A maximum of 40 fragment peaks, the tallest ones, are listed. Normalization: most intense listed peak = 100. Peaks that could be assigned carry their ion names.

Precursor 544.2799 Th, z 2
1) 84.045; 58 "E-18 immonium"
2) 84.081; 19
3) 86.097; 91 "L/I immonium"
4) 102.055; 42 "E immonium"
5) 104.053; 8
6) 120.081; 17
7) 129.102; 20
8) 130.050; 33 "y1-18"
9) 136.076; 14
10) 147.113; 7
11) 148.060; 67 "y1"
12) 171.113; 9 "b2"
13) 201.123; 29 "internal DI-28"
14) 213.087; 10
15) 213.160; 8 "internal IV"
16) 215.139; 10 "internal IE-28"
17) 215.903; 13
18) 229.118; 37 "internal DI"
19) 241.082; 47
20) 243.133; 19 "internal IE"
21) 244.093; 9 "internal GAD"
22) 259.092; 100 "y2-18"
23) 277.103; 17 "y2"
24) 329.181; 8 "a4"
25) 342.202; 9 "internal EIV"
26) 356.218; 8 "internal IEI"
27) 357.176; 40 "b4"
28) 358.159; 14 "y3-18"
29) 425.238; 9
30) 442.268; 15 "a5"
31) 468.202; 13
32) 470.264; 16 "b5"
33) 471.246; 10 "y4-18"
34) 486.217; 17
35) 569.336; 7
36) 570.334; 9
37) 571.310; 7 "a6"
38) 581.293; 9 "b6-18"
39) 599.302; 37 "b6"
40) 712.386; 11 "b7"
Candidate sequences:
#1 LGADIEIVEE 99%
Elemental formula: C47H78N10O19; Precursor error: +0.7 ppm; Intensity explained: 77%; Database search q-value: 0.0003; Neutral mass: 1086.545 Da; Residues the ladder does not order: L1-G2, A3-D4

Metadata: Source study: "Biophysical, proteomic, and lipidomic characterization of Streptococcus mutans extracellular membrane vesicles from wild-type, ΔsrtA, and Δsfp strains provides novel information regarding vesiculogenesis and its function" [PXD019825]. Sample species: Streptococcus mutans serotype C. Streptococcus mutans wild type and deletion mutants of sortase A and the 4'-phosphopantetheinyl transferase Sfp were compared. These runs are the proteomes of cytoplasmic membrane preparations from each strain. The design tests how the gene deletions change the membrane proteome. Experimental condition: material: cytoplasmic membrane; medium: Terleckyj defined medium; genotype: srtA deletion. The digesting enzyme was trypsin. Instrument = Q Exactive HF.